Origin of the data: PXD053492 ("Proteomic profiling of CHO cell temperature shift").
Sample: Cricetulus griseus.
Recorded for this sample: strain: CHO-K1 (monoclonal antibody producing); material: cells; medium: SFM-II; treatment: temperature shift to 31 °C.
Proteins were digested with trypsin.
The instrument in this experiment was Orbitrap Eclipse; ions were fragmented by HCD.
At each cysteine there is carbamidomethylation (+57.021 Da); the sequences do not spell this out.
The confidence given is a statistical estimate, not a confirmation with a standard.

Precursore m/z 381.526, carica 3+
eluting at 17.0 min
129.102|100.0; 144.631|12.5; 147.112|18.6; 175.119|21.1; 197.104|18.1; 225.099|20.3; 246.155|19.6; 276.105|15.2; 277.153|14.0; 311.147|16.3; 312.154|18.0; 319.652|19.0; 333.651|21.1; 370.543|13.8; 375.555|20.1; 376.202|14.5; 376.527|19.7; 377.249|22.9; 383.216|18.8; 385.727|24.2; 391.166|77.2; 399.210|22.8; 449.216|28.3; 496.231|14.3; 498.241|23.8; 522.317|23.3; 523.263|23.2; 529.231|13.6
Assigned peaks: 175.119 y1, 246.155 y2, 383.216 y3, 449.216 b3, 498.241 y4
Best hit: ERYPVDHAR
Chance of being right: 99%
PTMs: none
Molecular formula: C49H75N17O15
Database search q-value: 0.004
Source protein: Ribosome quality control complex subunit NEMF (LOC100771080, A0A8C2MHG6)
Species: Cricetulus griseus
Observed mass: 1141.556 Da
Stretches of unproven order: E1-Y3, P4-V5